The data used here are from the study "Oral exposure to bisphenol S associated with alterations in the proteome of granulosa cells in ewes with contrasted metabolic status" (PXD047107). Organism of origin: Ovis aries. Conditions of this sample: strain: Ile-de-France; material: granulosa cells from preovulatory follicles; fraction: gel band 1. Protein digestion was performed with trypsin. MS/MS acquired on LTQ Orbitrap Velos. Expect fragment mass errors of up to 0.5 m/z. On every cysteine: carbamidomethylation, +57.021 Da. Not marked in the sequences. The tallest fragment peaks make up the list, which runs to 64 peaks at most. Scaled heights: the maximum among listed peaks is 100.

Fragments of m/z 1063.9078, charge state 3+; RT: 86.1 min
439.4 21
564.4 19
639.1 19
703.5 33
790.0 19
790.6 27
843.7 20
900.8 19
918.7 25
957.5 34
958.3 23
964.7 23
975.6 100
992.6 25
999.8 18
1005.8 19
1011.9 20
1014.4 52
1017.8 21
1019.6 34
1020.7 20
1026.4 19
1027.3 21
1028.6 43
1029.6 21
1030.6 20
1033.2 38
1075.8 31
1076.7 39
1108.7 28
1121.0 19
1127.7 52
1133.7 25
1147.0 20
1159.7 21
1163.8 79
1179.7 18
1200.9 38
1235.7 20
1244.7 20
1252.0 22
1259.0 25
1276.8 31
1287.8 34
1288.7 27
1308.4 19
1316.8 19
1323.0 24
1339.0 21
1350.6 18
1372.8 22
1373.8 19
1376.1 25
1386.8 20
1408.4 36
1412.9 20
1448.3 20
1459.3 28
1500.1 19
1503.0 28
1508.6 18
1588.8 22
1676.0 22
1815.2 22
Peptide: YFLGRPIEVPLSDDLVVLSTGQSSGLATVR, probability 0.90
Formula: C143H233N37O45
Calculated monoisotopic mass: 3188.7081 Da
Precursor error: -2.1 ppm
Bond coverage: 13 of 29
Precursor neutral mass: 3188.702 Da
Assigned peaks:
975.6 → y10+
1163.8 → y12+
1014.4 → b18++
1127.7 → b21-H2O++
1076.7 → y11+
1200.9 → b22++
1408.4 → b27++
957.5 → b17++
1287.8 → b24++
703.5 → y7+
1075.8 → b9+
1276.8 → y13+
1459.3 → b28++
790.6 → y8+
918.7 → y9+
1376.1 → y14+
1815.2 → b16+
1372.8 → b12+ or b26++
900.8 → y18-H2O++ or y9-H2O+
639.1 → y13++
1508.6 → b29++